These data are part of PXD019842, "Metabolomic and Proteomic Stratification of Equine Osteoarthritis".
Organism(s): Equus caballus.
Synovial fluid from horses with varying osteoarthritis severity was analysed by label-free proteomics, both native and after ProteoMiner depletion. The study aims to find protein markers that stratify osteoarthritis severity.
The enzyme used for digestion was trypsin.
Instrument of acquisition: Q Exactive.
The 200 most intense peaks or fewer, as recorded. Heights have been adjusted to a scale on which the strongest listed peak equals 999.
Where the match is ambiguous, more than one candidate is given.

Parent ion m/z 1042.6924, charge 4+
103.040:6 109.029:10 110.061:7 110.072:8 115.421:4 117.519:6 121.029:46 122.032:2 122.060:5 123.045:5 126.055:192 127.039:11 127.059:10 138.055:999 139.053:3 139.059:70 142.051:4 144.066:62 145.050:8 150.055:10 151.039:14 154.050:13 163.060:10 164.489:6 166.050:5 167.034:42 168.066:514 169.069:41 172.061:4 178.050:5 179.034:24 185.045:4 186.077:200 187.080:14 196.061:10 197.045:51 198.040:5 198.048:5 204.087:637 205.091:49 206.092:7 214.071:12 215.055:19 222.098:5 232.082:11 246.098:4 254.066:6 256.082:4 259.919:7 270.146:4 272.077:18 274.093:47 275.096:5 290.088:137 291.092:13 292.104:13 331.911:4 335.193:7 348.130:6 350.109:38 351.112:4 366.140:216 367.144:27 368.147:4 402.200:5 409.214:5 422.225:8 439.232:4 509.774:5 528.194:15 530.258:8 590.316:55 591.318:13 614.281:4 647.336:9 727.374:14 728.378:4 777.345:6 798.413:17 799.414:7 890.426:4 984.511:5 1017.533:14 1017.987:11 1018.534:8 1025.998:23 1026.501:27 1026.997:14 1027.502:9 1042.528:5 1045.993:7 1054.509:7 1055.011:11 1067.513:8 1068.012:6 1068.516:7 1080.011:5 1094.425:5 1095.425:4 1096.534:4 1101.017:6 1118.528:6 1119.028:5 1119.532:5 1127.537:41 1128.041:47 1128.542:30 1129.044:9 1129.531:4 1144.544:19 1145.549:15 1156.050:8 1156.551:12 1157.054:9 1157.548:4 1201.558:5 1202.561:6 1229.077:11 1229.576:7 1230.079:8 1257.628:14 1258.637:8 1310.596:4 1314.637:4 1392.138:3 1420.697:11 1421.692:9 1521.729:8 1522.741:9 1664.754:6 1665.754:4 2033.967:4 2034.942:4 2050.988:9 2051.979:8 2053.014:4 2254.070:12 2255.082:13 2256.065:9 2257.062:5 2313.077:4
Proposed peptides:
1. SSLN[Glycan:HexNAc5Hex5NeuAc1]QTYIC[Carbamidomethyl]SVAHPASSTK - high, 90%
Error: +1.2 ppm
Matched intensity: 72%
Protein: Immunoglobulin heavy constant mu (IGHM, H9GZQ9)
Residues: 203-221
Taxon: Equus caballus
Precursor neutral mass: 4166.740 Da
Fragment annotation:
| m/z | ion |
|---|---|
| 590.316 | y6+ |
| 727.374 | y7+ |
| 798.413 | y8+ |
| 1144.544 | y11+ |
| 1257.628 | y12+ |
| 1420.697 | y13+ |
| 138.055 | HexNAc fragment |
| 144.066 | HexNAc fragment |
| 168.066 | HexNAc-2H2O |
| 186.077 | HexNAc-H2O |
| 204.087 | HexNAc |
| 274.093 | NeuAc-H2O |
| 292.104 | NeuAc |
| 366.140 | HexHexNAc |
| 528.194 | Hex2HexNAc |
| 1025.998 | Y0++ |
| 1229.077 | Y2++ |
| 2254.070 | Y1+ |
| 139.059 | HexNAc fragment isotope |
| 169.069 | HexNAc-2H2O isotope |
| 187.080 | HexNAc-H2O isotope |
| 205.091 | HexNAc isotope |
| 206.092 | HexNAc 2nd isotope |
| 275.096 | NeuAc-H2O isotope |
| 367.144 | HexHexNAc isotope |
| 368.147 | HexHexNAc 2nd isotope |
| 591.318 | y6+ isotope |
| 728.378 | y7+ isotope |
| 799.414 | y8+ isotope |
| 1026.501 | Y0++ isotope |
| 1026.997 | Y0++ 2nd isotope |
| 1027.502 | Y0++ 3rd isotope |
| 1145.549 | y11+ isotope |
| 1229.576 | Y2++ isotope |
| 1230.079 | Y2++ 2nd isotope |
| 1258.637 | y12+ isotope |
| 1421.692 | y13+ isotope |
| 2255.082 | Y1+ isotope |